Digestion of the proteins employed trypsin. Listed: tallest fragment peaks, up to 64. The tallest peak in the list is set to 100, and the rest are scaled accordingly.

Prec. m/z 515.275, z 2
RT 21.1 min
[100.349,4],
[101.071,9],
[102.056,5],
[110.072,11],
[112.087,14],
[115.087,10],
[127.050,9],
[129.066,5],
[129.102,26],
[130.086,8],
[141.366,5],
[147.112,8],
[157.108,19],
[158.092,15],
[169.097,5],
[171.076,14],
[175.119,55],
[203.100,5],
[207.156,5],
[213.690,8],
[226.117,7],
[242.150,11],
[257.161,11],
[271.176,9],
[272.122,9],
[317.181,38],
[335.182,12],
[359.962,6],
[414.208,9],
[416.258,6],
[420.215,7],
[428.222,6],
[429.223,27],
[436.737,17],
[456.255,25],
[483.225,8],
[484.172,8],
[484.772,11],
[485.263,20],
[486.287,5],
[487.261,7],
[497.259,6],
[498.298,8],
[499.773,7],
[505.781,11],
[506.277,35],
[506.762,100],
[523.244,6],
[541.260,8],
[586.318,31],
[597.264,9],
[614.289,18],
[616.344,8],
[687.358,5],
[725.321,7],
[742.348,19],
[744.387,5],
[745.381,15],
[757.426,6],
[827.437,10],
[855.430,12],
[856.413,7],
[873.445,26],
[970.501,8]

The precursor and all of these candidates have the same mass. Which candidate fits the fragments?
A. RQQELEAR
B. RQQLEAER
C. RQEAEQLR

The peptide is RQEAEQLR (C). b and y ions matched in the spectrum: 5 for A, 5 for B and 10 for C.

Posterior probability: 99%
Identified fragments: 175.119 y1; 416.258 y3; 616.344 y5; 745.381 y6; 873.445 y7; 414.208 b3; 614.289 b5; 742.348 b6; 855.430 b7; 428.222 b7++; 157.108 y1-H2O; 158.092 y1-NH3; 271.176 y2-NH3; 856.413 y7-NH3; 597.264 b5-NH3; 725.321 b6-NH3; 827.437 a7; 506.277 parent-H2O++; 506.762 parent-NH3++; 242.150 int. QL; 101.071 imm. Q; 102.056 imm. E; 112.087 imm. R-NH3